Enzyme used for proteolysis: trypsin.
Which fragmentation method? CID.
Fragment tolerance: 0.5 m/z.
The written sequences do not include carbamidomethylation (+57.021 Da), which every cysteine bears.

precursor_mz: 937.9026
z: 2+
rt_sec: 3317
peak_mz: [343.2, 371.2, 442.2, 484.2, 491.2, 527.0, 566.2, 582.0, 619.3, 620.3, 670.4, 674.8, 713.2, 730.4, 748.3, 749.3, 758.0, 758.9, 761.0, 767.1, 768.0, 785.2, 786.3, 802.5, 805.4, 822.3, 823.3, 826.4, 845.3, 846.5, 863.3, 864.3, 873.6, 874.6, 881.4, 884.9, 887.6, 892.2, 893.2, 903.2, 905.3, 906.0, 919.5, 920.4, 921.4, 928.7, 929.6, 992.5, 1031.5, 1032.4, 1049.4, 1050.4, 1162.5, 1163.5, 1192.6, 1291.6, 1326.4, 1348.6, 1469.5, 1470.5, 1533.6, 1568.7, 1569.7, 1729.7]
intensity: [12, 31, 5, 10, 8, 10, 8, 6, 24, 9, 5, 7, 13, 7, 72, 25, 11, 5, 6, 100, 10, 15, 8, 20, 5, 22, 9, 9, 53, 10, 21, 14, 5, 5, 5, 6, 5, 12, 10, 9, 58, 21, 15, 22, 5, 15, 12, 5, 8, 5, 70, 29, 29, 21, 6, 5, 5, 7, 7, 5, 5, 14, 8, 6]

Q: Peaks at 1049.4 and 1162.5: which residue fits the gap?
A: The difference is 113.1, which corresponds to leucine or isoleucine (L/I), residue mass 113.1.

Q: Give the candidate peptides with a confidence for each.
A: (pyro)-QCAPSGEIGEDEGRVCK, confident, 99%

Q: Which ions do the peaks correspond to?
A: y(5)+ 619.3, y(6)+ +E 748.3, y(7)+ +D 863.3, y(8)+ +E 992.5, y(9)+ +G 1049.4, y(10)+ +I 1162.5, y(10)++ 582.0, y(11)+ +E 1291.6, y(12)+ +G 1348.6, y(12)++ 674.8, y(14)++ +PS 767.1, y(15)++ +A 802.5, b(3)+ +(pyro)-QCA 343.2, b(7)+ 713.2, b(8)+ +I 826.4, b(14)+ 1469.5, b(15)+ +V 1568.7, y(6)-H2O+ 730.4, y(7)-H2O+ 845.3, y(9)-H2O+ 1031.5, y(14)-H2O++ 758.0, b(6)-H2O+ 566.2, p-H2O++ 928.7, y(5)+ M+1 620.3, y(6)+ M+1 749.3, y(7)-H2O+ M+1 846.5, y(7)+ M+1 864.3, y(9)+ M+1 1050.4, y(10)+ M+1 1163.5, b(14)+ M+1 1470.5, b(15)+ M+1 1569.7

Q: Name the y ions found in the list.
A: y5, y6, y7, y8, y9, y10, y11, y12, y14 and y15.

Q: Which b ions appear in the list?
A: b3, b7, b8, b14 and b15.

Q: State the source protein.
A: Protein sleepless (CGI_10010860, K1PQY0), residues 78 to 94 (not unique: other genes encoding it, 1).